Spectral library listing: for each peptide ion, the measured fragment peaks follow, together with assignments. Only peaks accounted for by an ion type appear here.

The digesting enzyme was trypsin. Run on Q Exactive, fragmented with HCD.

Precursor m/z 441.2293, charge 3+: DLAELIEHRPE
102.055: I = 8 "immonium E", 201.122: I = 100 "a2", 229.117: I = 12 "b2"
245.112: I = 7 "y2", 272.160: I = 21 "a3", 314.170: I = 15 "int(LAE)"
390.701: I = 9 "y6²⁺", 401.212: I = 7 "y3", 447.244: I = 12 "y7²⁺"
502.761: I = 12 "y8-H2O²⁺", 511.764: I = 6 "y8²⁺", 538.271: I = 23 "y4"
547.283: I = 38 "y9²⁺", 667.313: I = 27 "y5", 780.397: I = 14 "y6"
893.474: I = 8 "y7"
P(correct): 99%

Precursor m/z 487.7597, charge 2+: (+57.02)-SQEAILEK
84.045: I = 5 "immonium E-H2O", 84.081: I = 23 "immonium K-NH3", 86.097: I = 70 "immonium L/I"
101.071: I = 4 "immonium Q", 102.055: I = 12 "immonium E", 117.066: I = 100 "a1"
129.102: I = 45 "y1-H2O", 130.086: I = 29 "y1-NH3", 147.112: I = 60 "y1"
201.086: I = 8 "int(EA)", 215.138: I = 25 "int(LE-CO)", 243.132: I = 15 "int(LE)"
245.123: I = 10 "a2", 255.108: I = 5 "b2-H2O", 258.145: I = 19 "y2-H2O"
273.118: I = 36 "b2", 276.153: I = 30 "y2", 314.169: I = 12 "int(EAI)"
389.239: I = 46 "y3", 402.159: I = 14 "b3", 406.727: I = 5 "y7-H2O²⁺"
456.168: I = 3 "b4-NH3", 473.196: I = 22 "b4", 479.248: I = 5 "parent-NH3²⁺"
502.324: I = 20 "y4", 573.357: I = 42 "y5", 586.280: I = 9 "b5"
684.389: I = 15 "y6-H2O", 702.400: I = 99 "y6", 813.434: I = 19 "y7-NH3"
830.454: I = 10 "y7"
P(correct): 90%

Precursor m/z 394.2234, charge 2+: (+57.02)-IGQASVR
72.081: I = 12 "immonium V", 84.045: I = 16 "immonium Q-NH3", 86.097: I = 60 "immonium L/I"
101.071: I = 36 "immonium Q", 143.117: I = 100 "a1", 158.091: I = 2 "y1-NH3"
171.112: I = 15 "b1", 175.118: I = 25 "y1", 200.138: I = 7 "a2"
228.134: I = 10 "b2", 287.134: I = 6 "int(QAS)", 356.191: I = 2 "b3"
361.216: I = 7 "y3", 432.254: I = 11 "y4", 543.282: I = 2 "y5-NH3"
560.313: I = 19 "y5", 617.334: I = 44 "y6"
P(correct): 85%